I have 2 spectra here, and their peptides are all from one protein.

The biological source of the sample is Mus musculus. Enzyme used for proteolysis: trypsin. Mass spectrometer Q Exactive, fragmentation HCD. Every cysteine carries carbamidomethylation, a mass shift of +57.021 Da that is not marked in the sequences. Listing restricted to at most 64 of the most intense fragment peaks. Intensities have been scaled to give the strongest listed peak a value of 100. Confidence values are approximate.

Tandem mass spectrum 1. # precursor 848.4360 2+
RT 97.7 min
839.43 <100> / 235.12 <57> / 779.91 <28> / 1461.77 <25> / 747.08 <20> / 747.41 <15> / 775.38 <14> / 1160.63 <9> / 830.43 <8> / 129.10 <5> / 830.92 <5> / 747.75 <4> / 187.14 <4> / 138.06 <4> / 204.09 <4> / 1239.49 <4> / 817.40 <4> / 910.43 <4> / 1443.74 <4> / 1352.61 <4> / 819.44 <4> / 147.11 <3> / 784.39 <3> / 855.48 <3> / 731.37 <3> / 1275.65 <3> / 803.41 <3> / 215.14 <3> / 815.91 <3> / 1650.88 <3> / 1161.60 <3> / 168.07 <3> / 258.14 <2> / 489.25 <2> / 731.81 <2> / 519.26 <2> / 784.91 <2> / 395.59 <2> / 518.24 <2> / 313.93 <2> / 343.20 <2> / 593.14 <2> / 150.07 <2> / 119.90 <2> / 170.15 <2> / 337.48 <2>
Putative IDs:
- HPSVDGFTPRLPMNK 0.99
What each peak is:
- 839.43: precursor-H2O^2
- 235.12: b2
- 779.91: y14^2
- 1461.77: y13
- 775.38: b14^2
- 1160.63: y10
- 129.10: y1-H2O
- 1443.74: y13-H2O
- 147.11: y1
- 855.48: y7
- 1275.65: y11
- 489.25: y4
- 518.24: b5-H2O

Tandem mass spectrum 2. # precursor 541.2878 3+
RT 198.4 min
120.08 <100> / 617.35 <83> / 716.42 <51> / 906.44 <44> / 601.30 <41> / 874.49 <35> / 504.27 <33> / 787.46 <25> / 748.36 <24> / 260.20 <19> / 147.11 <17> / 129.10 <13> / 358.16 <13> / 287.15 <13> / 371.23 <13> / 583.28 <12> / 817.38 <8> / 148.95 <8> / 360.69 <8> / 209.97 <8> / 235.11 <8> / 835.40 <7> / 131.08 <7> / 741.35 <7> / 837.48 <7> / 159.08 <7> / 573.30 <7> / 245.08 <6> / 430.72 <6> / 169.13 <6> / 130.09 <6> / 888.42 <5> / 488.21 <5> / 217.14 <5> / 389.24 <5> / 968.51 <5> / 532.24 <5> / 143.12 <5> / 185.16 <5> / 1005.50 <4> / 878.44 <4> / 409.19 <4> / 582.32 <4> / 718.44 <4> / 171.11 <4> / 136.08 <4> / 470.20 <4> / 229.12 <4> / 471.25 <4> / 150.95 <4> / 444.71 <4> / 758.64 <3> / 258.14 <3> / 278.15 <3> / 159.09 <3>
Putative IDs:
- EDRSIFSAVLDELK 0.99
What each peak is:
- 120.08: imm. F
- 617.35: y5
- 716.42: y6
- 906.44: b8
- 601.30: b5
- 874.49: y8
- 504.27: y4
- 787.46: y7
- 748.36: b6
- 260.20: y2
- 147.11: y1
- 129.10: y1-H2O
- 358.16: internal LDE
- 371.23: y3-H2O
- 583.28: b5-H2O
- 817.38: b7-H2O
- 235.11: internal FS
- 835.40: b7
- 131.08: internal SA-CO
- 159.08: internal SA
- 573.30: a5
- 245.08: b2
- 130.09: y1-NH3
- 888.42: b8-H2O
- 488.21: b4
- 389.24: y3
- 143.12: internal AV-CO
- 1005.50: b9
- 878.44: a8
- 409.19: b7-H2O^2
- 171.11: internal AV
- 470.20: b4-H2O
- 229.12: internal LD
- 444.71: b8-H2O^2
- 258.14: internal SAV

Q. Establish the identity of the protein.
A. Carbamoyl-phosphate synthase [ammonia], mitochondrial (Cps1, Q8C196).

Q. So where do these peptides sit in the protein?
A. HPSVDGFTPRLPMNK (817-831), EDRSIFSAVLDELK (1087-1100).

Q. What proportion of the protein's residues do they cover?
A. 2% of the protein: 29 of 1500 residues.